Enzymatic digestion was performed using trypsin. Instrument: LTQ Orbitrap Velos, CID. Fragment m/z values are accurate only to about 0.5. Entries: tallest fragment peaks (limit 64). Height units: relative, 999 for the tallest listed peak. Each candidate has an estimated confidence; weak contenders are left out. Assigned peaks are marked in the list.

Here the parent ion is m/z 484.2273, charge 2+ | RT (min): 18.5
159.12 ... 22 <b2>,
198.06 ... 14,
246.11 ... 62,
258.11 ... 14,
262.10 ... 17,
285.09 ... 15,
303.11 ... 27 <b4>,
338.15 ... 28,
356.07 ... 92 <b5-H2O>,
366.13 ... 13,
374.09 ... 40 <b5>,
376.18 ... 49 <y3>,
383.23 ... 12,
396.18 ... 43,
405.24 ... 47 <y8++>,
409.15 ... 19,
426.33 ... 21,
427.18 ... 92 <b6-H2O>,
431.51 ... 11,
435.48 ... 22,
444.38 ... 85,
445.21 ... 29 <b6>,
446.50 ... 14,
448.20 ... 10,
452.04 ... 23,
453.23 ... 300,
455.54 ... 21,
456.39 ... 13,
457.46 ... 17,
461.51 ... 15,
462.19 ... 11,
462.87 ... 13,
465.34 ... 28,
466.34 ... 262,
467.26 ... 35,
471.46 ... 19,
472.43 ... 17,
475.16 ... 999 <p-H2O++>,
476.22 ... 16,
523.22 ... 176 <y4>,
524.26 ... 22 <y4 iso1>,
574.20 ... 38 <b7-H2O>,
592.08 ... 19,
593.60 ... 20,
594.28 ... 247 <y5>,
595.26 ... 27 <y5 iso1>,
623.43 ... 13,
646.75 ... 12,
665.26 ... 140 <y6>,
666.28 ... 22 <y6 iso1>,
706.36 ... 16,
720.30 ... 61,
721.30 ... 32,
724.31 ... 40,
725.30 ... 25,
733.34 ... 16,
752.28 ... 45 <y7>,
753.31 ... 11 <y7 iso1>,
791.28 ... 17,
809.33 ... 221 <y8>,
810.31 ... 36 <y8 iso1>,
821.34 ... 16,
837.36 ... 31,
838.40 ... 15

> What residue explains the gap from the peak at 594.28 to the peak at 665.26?
Observed 70.98, residue mass 71.04, matched to alanine (A).

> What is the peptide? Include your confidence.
{"GTGSAAFNDK": "near certain"}

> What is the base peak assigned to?
m/z 475.16 is assigned as p-H2O++, that is, the whole peptide after loss of water.

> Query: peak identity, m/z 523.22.
At m/z 523.22: y4, corresponding to the last 4 residues (FNDK), charge 1+.